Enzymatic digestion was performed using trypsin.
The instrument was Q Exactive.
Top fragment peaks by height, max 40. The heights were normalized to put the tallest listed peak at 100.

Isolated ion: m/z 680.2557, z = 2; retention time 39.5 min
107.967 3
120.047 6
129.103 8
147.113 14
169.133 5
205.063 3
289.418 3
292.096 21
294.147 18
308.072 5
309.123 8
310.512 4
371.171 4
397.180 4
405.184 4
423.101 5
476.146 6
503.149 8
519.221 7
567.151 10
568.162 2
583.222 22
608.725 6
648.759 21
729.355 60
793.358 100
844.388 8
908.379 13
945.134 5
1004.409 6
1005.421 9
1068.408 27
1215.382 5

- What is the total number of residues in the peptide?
  A total of 11 residues.

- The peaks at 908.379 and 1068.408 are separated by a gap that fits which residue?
  Difference 160.029, in line with cysteine (C) with carbamidomethylation (residue mass 160.031).

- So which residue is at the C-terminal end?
  Lysine, K.

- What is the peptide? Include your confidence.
  1. SGM(ox)C(cam)DPLC(cam)EM(ox)K (prob. 0.99)

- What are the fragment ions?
  129.103 (y1-H2O); 147.113 (y1); 205.063 (int GM(ox)); 292.096 (b3); 294.147 (y2); 308.072 (int M(ox)C(cam)); 371.171 (int PLC(cam)); 397.180 (y6²⁺); 405.184 (y3-H2O); 423.101 (int M(ox)C(cam)D); 519.221 (y4-CH4SO); 567.151 (b5); 583.222 (y4); 729.355 (y6-CH4SO); 793.358 (y6); 844.388 (y7-CH4SO); 908.379 (y7); 1004.409 (y8-CH4SO); 1068.408 (y8)

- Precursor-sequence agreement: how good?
  Expected m/z 680.2560; deviation -0.5 ppm.